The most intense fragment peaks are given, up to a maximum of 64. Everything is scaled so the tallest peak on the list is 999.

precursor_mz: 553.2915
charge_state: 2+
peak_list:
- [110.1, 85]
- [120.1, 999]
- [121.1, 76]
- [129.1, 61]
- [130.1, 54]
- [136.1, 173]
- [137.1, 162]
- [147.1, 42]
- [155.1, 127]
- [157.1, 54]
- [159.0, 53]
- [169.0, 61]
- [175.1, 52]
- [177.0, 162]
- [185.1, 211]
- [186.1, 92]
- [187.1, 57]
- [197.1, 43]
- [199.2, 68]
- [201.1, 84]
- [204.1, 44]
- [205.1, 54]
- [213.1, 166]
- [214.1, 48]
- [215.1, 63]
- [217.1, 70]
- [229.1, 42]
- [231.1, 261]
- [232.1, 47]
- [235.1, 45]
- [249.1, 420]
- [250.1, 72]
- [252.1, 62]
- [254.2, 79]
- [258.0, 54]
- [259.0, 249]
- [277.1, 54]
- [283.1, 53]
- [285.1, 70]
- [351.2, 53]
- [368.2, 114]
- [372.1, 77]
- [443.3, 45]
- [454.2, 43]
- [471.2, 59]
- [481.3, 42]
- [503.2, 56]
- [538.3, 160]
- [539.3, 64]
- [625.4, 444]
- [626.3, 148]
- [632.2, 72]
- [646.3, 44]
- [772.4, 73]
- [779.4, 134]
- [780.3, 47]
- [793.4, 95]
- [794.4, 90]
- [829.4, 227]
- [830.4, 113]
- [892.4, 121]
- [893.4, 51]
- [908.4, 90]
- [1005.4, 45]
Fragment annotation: 155.1 [y1 +K[Label:13C(6)15N(2)]] | 254.2 [y2 +V] | 368.2 [y3 +N] | 481.3 [y4 +L] | 538.3 [y5 +G] | 625.4 [y6 +S] | 772.4 [y7 +F] | 829.4 [y8 +G] | 277.1 [b2 +EF] | 351.2 [y3-17] | 259.0 [b2-18] | 249.1 [a2] | 120.1 [imm(F)] | 539.3 [y5 M+1] | 626.3 [y6 M+1] | 830.4 [y8 M+1]
Best hit: EFGFSGLNVK[Label:13C(6)15N(2)]
Probability correct: 99%
Competing matches: -
Modified residues: a heavy SILAC label on K10
Formula: C45[13C]6H76N10[15N]2O15
Matched intensity: 47%
Bond coverage: 8 of 9
Source protein: Cytoskeleton-associated protein 5 (CKAP5, Q14008)
Residues: 745-754
Species: Homo sapiens
Measured neutral mass: 1104.568 Da

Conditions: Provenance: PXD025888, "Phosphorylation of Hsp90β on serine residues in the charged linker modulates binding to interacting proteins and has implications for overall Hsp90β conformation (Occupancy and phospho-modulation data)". The sample under study is from Homo sapiens. The spectra were recorded on Orbitrap Fusion. Fragment m/z values are accurate only to about 0.5.